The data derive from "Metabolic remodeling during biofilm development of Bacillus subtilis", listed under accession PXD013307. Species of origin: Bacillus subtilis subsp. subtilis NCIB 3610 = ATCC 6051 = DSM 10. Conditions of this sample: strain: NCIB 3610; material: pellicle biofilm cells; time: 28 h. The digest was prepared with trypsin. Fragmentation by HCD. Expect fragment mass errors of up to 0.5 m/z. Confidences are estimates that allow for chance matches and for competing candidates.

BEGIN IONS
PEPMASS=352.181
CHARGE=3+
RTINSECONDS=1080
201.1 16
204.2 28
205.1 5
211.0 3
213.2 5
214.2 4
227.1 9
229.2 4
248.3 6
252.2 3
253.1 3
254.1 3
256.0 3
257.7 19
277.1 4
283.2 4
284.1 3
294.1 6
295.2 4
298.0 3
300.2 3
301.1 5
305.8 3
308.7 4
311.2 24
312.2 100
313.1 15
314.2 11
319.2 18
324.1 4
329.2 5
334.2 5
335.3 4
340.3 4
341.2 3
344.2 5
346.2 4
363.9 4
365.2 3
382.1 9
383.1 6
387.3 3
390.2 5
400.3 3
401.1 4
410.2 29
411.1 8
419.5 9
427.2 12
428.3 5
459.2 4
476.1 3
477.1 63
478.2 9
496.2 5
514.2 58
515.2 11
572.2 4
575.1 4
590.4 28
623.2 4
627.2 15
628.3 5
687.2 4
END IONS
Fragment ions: 312.2 [y2 +HR] | 427.2 [y3 +D] | 514.2 [y4 +S] | 257.7 [y4 2+] | 627.2 [y5 +I] | 329.2 [b3 +QAE] | 311.2 [b3-H2O] | 301.1 [a3] | 410.2 [y3-NH3 or b4-H2O] | 515.2 [y4 M+1]
First choice: QAEVISDHR - 0.99
Mods: none
Theoretical neutral mass: 1053.5203 Da
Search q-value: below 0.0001
Neutral mass: 1053.521 Da
Residues whose order the peaks leave open: Q1-E3, H8-R9